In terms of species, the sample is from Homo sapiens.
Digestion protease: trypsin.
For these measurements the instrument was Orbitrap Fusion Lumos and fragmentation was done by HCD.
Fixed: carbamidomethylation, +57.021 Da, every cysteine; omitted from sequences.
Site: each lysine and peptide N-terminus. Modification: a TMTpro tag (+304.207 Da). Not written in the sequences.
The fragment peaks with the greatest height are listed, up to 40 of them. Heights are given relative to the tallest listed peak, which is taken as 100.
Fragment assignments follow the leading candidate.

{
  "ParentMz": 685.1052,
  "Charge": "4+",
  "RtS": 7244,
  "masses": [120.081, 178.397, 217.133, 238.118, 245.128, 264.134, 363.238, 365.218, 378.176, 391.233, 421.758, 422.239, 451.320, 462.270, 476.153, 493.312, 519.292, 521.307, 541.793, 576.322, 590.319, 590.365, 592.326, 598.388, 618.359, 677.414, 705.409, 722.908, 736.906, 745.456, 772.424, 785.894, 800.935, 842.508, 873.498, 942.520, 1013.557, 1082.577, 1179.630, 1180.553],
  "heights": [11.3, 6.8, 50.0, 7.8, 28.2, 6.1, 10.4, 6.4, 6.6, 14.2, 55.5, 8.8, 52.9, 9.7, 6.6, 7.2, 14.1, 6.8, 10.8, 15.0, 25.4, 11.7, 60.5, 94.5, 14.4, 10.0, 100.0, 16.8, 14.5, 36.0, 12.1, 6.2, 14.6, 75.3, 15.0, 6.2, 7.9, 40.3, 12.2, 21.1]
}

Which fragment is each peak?
  451.320 y1 +K
  598.388 y2 +F
  745.456 y3 +F
  842.508 y4 +P
  421.758 y4 2+
  592.326 b3 +ATD
  705.409 b4 +I
  873.498 b6 +PA
  942.520 b7-H3PO4
  1013.557 b8-H3PO4
  1180.553 b9-H3PO4
  677.414 a4
  217.133 internal PF-CO
  245.128 internal PF
  365.218 internal PPVA
  391.233 internal PPPV
  422.239 internal PPVAG
  462.270 internal PPPVA
  519.292 internal PPPVAG
  521.307 internal PPVAGV
  120.081 immonium F

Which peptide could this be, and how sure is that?
* ATDIPAS[+79.9663]AS[+79.9663]PPPVAGVPFFK - confident

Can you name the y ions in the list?
y1, y2, y3 and y4.